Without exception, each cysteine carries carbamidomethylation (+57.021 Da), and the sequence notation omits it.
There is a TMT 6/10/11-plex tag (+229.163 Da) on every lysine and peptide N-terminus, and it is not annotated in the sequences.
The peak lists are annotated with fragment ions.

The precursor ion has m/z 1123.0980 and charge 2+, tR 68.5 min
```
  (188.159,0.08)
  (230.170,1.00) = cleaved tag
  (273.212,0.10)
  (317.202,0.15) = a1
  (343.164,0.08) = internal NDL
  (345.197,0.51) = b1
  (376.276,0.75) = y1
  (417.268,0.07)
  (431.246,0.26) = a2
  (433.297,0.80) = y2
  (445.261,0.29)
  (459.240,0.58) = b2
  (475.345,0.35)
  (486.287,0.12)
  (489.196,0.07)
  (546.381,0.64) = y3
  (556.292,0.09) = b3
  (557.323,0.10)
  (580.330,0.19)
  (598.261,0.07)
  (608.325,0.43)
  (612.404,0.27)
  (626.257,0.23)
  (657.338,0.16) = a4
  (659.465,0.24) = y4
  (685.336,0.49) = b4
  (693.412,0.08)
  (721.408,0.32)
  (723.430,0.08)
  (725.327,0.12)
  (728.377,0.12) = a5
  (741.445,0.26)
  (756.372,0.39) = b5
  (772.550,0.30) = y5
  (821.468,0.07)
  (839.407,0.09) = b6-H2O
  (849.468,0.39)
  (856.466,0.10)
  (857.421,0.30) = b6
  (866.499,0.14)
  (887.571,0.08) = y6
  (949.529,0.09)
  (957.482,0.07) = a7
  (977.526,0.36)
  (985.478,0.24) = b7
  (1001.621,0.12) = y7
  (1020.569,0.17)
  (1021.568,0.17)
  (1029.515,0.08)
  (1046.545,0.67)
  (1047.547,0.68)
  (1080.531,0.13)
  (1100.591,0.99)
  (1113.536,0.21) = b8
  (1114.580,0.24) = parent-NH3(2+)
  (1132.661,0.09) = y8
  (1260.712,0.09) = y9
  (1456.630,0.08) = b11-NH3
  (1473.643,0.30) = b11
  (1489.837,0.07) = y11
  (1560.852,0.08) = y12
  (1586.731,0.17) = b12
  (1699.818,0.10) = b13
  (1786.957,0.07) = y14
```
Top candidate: DNPEATQQMNDLIIGK
Assignment confidence: 0.99
Mods: only the fixed ones
Precursor error: -0.5 ppm
Explained intensity: 55%
Cleavages seen: 15 of 15
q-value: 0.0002
Residues the ladder does not order: none

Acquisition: Species listed for the study: Homo sapiens and Mus musculus. Sample details: method: TMT isobaric labelling, high pH reversed-phase fractionation, nanoLC-MS/MS DDA; fraction: fraction 10. Peptides were generated by digestion with trypsin. Frag. method: HCD.